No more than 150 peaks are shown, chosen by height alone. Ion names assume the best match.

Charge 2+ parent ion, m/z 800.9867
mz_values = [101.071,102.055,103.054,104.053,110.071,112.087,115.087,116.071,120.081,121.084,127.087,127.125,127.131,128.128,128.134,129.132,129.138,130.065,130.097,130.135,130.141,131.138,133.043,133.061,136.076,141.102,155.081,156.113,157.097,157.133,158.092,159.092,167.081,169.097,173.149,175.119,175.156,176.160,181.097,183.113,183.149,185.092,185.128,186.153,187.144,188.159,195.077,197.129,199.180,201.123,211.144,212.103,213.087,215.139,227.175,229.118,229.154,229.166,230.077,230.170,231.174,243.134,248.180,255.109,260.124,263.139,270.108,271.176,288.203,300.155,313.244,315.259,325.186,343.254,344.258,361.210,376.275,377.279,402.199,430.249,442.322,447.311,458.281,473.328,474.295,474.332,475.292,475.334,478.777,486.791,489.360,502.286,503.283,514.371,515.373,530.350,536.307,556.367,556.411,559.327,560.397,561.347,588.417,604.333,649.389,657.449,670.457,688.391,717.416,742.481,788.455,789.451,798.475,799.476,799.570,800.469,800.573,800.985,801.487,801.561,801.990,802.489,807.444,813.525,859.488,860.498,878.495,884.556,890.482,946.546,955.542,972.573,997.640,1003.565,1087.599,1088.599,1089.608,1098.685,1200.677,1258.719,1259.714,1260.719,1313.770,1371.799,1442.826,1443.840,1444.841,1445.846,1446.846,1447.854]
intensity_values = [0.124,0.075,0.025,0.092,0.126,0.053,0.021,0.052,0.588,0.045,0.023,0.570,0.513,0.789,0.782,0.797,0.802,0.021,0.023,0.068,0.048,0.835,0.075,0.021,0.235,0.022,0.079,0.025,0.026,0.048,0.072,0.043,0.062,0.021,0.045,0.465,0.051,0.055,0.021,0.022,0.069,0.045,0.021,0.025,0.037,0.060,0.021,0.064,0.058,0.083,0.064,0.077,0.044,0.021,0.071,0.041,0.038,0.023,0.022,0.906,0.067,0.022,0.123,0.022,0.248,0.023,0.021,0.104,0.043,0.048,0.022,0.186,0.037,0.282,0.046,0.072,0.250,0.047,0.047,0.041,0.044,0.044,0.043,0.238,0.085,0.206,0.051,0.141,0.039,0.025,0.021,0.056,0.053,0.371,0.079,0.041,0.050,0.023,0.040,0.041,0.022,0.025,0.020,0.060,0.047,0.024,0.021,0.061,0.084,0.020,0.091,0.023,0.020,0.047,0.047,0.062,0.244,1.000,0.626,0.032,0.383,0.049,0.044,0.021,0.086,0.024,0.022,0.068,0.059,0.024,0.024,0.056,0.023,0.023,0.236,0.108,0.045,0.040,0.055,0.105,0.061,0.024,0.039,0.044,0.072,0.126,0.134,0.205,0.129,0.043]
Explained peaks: 175.119 -> y1 | 288.203 -> y2 | 514.371 -> y4 | 742.481 -> y6 | 813.525 -> y7 | 884.556 -> y8 | 997.640 -> y9 | 1098.685 -> y10 | 1258.719 -> y11 | 343.254 -> b1 | 503.283 -> b2 | 604.333 -> b3 | 717.416 -> b4 | 788.455 -> b5 | 859.488 -> b6 | 972.573 -> b7 | 1087.599 -> b8 | 1200.677 -> b9 | 1313.770 -> b10 | 158.092 -> y1-NH3 | 271.176 -> y2-NH3 | 315.259 -> a1 | 475.292 -> a2 | 800.985 -> parent 2+ | 300.155 -> int. ALD | 112.087 -> Imm-R-NH3 | 133.043 -> Imm-C(cam) | 230.170 -> tag ion | 127.125 -> reporter ion | 127.131 -> reporter ion | 128.128 -> reporter ion | 128.134 -> reporter ion | 129.132 -> reporter ion | 129.138 -> reporter ion | 130.135 -> reporter ion | 130.141 -> reporter ion | 131.138 -> reporter ion | 231.174 -> tag ion isotope | 344.258 -> b1 isotope | 515.373 -> y4 isotope | 801.487 -> parent 2+ isotope | 801.990 -> parent 2+ 2nd isotope | 802.489 -> parent 2+ 3rd isotope | 860.498 -> b6 isotope | 1088.599 -> b8 isotope | 1089.608 -> b8 2nd isotope | 1259.714 -> y11 isotope | 1260.719 -> y11 2nd isotope
Rank 1: [+229.1629]-LC[+57.0215]TLAALDILLR
Match probability: 99%
Modified residues: a TMT 6/10/11-plex tag on the N-terminus and carbamidomethylation on C2
Chemical formula: C69[13C]4H130N17[15N]O19S
Mass error: +0.2 ppm
Explained intensity: 63%
Source protein: Cullin-associated and neddylation-dissociated 1 (CAND2, A0A669CBB5)
Protein positions: 736-747
Protein's organism: Oreochromis niloticus
Residues whose order the peaks leave open: none

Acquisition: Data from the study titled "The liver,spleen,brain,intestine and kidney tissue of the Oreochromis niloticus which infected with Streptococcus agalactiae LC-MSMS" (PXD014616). The sample comes from Oreochromis niloticus niloticus. The sample was digested using trypsin. Peptides were fragmented with HCD and the spectra were recorded on Q Exactive.